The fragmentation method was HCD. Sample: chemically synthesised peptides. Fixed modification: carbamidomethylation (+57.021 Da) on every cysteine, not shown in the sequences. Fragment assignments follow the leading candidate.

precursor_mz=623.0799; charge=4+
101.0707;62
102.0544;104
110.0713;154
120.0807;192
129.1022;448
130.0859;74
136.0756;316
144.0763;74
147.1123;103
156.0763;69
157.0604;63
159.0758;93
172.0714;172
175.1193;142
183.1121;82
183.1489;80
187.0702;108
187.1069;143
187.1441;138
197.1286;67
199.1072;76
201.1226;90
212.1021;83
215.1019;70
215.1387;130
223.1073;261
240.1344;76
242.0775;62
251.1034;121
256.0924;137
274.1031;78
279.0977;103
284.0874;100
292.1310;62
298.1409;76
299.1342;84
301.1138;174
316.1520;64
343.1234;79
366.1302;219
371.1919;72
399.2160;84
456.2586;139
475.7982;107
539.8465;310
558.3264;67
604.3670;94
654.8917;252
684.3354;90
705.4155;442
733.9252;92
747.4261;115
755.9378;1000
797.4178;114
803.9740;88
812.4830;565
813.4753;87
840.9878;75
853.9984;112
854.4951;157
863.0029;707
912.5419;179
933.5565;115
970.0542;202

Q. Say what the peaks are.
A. 102.0544 is immonium E | 136.0756 is immonium Y | 144.0763 is a(2) | 159.0758 is internal GE-28 | 172.0714 is b(2) | 175.1193 is y(1) | 183.1121 is internal VT-18 | 187.0702 is internal GE | 187.1069 is internal DV-28 | 187.1441 is internal TL-28 | 197.1286 is internal TL-18 | 201.1226 is internal VT | 215.1019 is internal DV | 215.1387 is internal TL | 223.1073 is internal SY-28 | 251.1034 is internal SY | 256.0924 is internal GES-18 | 274.1031 is internal GES | 279.0977 is internal YD | 284.0874 is b(3)-17 | 298.1409 is internal DVT-18 | 301.1138 is b(3) | 316.1520 is internal DVT | 366.1302 is internal SYD | 456.2586 is y(4) | 475.7982 is y(8)^2 | 539.8465 is y(9)^2 | 604.3670 is y(10)^2 | 654.8917 is y(11)^2 | 705.4155 is y(12)^2 | 747.4261 is y(13)-17^2 | 755.9378 is y(13)^2 | 803.9740 is y(14)-17^2 | 812.4830 is y(14)^2 | 853.9984 is y(15)-18^2 | 854.4951 is y(15)-17^2 | 863.0029 is y(15)^2 | 912.5419 is y(16)^2 | 933.5565 is y(8)-17 | 970.0542 is y(17)^2

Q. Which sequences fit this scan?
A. NGESYDVTLTTTEKPLRKPPSR (prob. 99%)

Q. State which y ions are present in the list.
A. y1, y4, y8, y9, y10, y11, y12, y13, y14, y15, y16 and y17.

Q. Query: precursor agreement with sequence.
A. The mass error is -0.7 ppm, as the calculated m/z is 623.0803.